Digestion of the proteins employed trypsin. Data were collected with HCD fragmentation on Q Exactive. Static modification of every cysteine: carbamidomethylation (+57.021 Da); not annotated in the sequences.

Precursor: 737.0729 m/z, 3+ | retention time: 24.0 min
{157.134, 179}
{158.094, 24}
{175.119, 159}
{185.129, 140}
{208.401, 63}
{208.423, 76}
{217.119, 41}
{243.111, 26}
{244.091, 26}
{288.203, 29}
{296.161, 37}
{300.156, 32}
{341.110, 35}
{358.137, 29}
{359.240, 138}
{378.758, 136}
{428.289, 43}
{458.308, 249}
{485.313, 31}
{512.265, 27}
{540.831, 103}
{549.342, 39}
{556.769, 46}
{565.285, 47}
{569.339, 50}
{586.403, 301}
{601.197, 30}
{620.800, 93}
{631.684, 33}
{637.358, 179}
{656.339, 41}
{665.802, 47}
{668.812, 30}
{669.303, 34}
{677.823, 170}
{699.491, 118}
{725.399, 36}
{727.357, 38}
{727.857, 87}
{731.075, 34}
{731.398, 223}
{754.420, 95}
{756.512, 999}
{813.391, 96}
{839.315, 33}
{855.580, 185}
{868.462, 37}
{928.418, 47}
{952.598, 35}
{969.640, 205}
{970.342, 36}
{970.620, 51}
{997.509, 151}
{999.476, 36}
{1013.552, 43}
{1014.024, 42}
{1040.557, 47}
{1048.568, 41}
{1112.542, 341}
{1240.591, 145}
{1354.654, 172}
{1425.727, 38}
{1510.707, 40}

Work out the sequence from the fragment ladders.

The precursor at m/z 737.0729 with charge 3+ has a neutral mass of 2208.197 Da.

y series | from C-terminus | start H2O + H+ (19.018):
y1 175.119: +156.101 = R
y2 288.203: +113.084 = L/I
y3 359.240: +71.037 = A
y4 458.308: +99.068 = V
y5 586.403: +128.095 = K
y6 699.491: +113.088 = L/I
y7 756.512: +57.021 = G
y8 855.580: +99.068 = V
Spacing between the final y ion and MH+: 1353.62 = a stretch that the mass alone does not identify

The b series is read from the N-terminus and starts from a proton (1.007):
b2 185.129: +184.122 = a gap consistent with A + L/I
b3 300.156: +115.027 = D
b5 569.339: +269.183 = a gap consistent with L/I + R
b7 754.420: +185.081 = a gap consistent with A + N, or G + Q
b8 868.462: +114.042 = N
b9 997.509: +129.047 = E
b10 1112.542: +115.033 = D
b11 1240.591: +128.049 = Q
b? 1510.707: +270.116 = a stretch that the mass alone does not identify

The complement of y 855.580 lies 114.04 from b 1240.591: N

From these steps alone: (184.122 Da)D(269.183 Da)(185.081 Da)NEDQNVGLKVALR. L = Leu or Ile.

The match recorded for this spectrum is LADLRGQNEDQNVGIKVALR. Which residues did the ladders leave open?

LA weighs 184.121, for the gap of 184.122.
LR weighs 269.185, for the gap of 269.183.
GQ weighs 185.080, for the gap of 185.081.
The whole peptide comes to 2208.197 Da, against 2208.197 measured.

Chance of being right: 99%
Explained peaks: y7 at 756.51, b10 at 1112.54, y5 at 586.40, y4 at 458.31, precursor-NH3+++ at 731.40, y8 at 855.58, a2 at 157.13, y17+++ at 637.36, b12 at 1354.65, b12++ at 677.82, y1 at 175.12, b9 at 997.51, b11 at 1240.59, b2 at 185.13, y3 at 359.24, y7++ at 378.76, y6 at 699.49, y10-NH3++ at 540.83, b7 at 754.42, b11++ at 620.80, b5 at 569.34, b10++ at 556.77, y8++ at 428.29, y19++ at 1048.57, b14 at 1510.71, y10++ at 549.34, b13++ at 727.36, b8 at 868.46, y9-NH3 at 952.60, b12-NH3++ at 669.30, precursor-H2O+++ at 731.08, b3 at 300.16, y9++ at 485.31, b12-H2O++ at 668.81, y2 at 288.20, int(DQN) at 358.14, int(QN) at 243.11, int(NE) at 244.09, y1-NH3 at 158.09